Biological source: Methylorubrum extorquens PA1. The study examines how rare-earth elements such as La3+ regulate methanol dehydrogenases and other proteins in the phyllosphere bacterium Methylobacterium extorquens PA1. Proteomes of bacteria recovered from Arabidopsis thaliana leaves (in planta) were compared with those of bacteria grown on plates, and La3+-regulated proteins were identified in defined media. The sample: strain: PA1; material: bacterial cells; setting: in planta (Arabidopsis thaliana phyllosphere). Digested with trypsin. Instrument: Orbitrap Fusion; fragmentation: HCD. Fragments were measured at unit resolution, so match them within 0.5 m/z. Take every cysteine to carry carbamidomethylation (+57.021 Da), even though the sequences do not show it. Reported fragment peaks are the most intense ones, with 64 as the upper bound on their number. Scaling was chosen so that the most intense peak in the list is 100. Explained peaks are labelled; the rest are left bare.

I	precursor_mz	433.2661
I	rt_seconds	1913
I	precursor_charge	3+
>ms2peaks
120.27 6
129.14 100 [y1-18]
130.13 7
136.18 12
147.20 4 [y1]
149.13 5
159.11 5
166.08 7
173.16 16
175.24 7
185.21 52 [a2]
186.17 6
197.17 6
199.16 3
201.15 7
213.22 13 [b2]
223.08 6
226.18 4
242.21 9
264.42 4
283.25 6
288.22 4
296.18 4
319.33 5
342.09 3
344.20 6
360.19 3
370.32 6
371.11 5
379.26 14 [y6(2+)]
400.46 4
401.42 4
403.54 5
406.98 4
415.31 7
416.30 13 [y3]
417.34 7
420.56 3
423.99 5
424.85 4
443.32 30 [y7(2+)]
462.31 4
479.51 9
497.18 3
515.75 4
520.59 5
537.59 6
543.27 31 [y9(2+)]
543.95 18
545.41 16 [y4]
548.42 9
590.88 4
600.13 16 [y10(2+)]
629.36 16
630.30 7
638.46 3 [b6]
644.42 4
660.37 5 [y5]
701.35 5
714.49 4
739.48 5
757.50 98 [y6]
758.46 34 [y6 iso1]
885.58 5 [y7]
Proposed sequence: VLSLKPDELRK
Match probability: 99%
Theoretical neutral mass: 1296.7765 Da
Mass error: -0.1 ppm
Explained intensity: 59%
Cleavages seen: 8 of 10
Order not fixed by the main ion series: S3-L4, L9-R10